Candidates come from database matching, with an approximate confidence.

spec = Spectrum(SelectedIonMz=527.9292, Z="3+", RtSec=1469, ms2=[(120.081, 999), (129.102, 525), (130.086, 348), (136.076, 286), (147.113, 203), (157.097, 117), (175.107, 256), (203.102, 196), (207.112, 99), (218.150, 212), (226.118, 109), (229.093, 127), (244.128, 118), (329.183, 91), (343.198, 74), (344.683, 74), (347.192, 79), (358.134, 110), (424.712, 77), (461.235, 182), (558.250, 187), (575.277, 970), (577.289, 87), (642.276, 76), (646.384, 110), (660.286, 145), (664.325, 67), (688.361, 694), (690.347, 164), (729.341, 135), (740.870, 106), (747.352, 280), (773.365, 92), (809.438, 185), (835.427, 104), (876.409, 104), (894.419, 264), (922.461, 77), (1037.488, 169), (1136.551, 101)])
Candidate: TTDKVDSFLNNEAK
Certainty: 0.99
PTMs: none
Molecular formula: C67H108N18O26
Calculated mass: 1580.7682 Da
Precursor error: -1.5 ppm
Explained intensity: 83%
Cleavages seen: 12 of 13
Assigned peaks:
* 147.113 = y1
* 218.150 = y2
* 347.192 = y3
* 461.235 = y4
* 575.277 = y5
* 688.361 = y6
* 344.683 = y6²⁺
* 835.427 = y7
* 922.461 = y8
* 1037.488 = y9
* 1136.551 = y10
* 690.347 = y12²⁺
* 740.870 = y13²⁺
* 203.102 = b2
* 747.352 = b7
* 894.419 = b8
* 129.102 = y1-H2O
* 130.086 = y1-NH3
* 329.183 = y3-H2O
* 558.250 = y5-NH3
* 729.341 = b7-H2O
* 876.409 = b8-H2O
* 175.107 = a2
* 229.093 = internal NN
* 244.128 = internal DK
* 343.198 = internal DKV
* 358.134 = internal NNE
* 120.081 = imm(F)

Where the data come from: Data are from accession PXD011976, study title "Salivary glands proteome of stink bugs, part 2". The specimen is from Nezara viridula. Sample conditions: material: salivary glands; sex and stage: mature female; extract: soluble protein extract, trypsin digest. Proteins were cut into peptides with trypsin. Mass spectrometer used: Q Exactive Plus.